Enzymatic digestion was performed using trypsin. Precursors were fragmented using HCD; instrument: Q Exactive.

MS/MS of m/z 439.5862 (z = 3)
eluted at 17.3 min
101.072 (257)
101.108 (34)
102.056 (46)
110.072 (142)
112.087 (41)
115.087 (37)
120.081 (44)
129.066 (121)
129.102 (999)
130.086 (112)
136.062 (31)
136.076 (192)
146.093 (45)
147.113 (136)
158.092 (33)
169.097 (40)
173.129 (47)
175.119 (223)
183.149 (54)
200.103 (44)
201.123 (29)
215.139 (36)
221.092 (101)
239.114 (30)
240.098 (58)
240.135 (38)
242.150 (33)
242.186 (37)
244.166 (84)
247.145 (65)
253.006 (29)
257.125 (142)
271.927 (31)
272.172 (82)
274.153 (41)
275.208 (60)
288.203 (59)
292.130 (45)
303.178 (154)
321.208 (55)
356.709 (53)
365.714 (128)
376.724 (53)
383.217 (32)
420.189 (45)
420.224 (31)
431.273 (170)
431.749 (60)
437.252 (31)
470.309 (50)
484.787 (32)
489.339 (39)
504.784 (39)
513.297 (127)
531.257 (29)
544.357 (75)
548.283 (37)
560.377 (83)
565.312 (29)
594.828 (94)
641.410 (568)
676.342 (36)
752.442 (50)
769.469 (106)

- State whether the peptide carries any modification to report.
  No modifications to list.

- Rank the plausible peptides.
  KYGAQQPLKGAR, near certain

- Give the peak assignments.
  [(101.072, "Q immonium"), (101.108, "a1"), (112.087, "R-NH3 immonium"), (136.076, "Y immonium"), (158.092, "y1-NH3"), (175.119, "y1"), (257.125, "int GAQ"), (274.153, "b2-H2O"), (292.130, "int YGA"), (303.178, "y3"), (321.208, "y6 2+"), (376.724, "y7-NH3 2+"), (420.189, "int YGAQ"), (420.224, "b4"), (431.273, "y4"), (484.787, "y9 2+"), (504.784, "y10-NH3 2+"), (513.297, "y10 2+"), (531.257, "b5-NH3"), (544.357, "y5"), (548.283, "b5"), (594.828, "y11 2+"), (641.410, "y6"), (676.342, "b6"), (752.442, "y7-NH3"), (769.469, "y7")]

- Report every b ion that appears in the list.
  b4, b5 and b6.

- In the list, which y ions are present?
  y1, y3, y4, y5, y6, y7, y9, y10 and y11.